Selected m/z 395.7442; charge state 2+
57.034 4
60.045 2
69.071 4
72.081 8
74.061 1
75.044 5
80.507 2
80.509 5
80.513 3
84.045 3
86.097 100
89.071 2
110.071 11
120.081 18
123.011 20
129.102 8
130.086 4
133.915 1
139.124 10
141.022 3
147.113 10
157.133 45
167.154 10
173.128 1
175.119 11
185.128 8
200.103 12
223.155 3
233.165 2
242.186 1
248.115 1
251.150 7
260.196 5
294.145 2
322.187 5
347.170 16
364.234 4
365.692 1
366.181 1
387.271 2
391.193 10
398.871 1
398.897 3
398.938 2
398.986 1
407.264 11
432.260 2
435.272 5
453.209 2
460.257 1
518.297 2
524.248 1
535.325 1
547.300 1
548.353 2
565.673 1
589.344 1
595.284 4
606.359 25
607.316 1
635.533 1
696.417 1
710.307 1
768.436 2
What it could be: {"ALAQFLK": 0.99}
Modified residues: none | Molecular formula: C38H63N9O9 | Theoretical neutral mass: 789.4749 Da | Matched intensity: 61% | Cleavages seen: 5 of 6 | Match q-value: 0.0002 | Residues the ladder does not order: A1-L2
Peaks accounted for:
57.034 4 ?
60.045 2 ?
69.071 4 ?
72.081 8 ?
74.061 1 ?
75.044 5 ?
80.507 2 ?
80.509 5 ?
80.513 3 ?
84.045 3 immonium Q-NH3
86.097 100 immonium L/I
89.071 2 ?
110.071 11 ?
120.081 18 immonium F
123.011 20 ?
129.102 8 y1-H2O
130.086 4 y1-NH3
133.915 1 ?
139.124 10 ?
141.022 3 ?
147.113 10 y1
157.133 45 a2
167.154 10 ?
173.128 1 ?
175.119 11 ?
185.128 8 b2
200.103 12 internal AQ
223.155 3 ?
233.165 2 ?
242.186 1 y2-H2O
248.115 1 ?
251.150 7 ?
260.196 5 y2
294.145 2 ?
322.187 5 ?
347.170 16 internal AQF
364.234 4 ?
365.692 1 ?
366.181 1 ?
387.271 2 ?
391.193 10 ?
398.871 1 ?
398.897 3 ?
398.938 2 ?
398.986 1 ?
407.264 11 y3
432.260 2 ?
435.272 5 ?
453.209 2 ?
460.257 1 internal LAQF
518.297 2 y4-NH3
524.248 1 ?
535.325 1 y4
547.300 1 ?
548.353 2 ?
565.673 1 ?
589.344 1 ?
595.284 4 ?
606.359 25 y5
607.316 1 ?
635.533 1 ?
696.417 1 ?
710.307 1 ?
768.436 2 ?
Likely co-fragmented peptide: ILHIDGFSER (3+), giving y1 (175.12), b3 (364.23), y3 (391.19), y5 (595.28), y6 (710.31)

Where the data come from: The sample is from Schistosoma mansoni. Conditions of this sample: material: esophageal fragment of adult worm; time: adult, 45 days after mouse infection. Digestion: trypsin. The mass spectrometer was Q Exactive HF.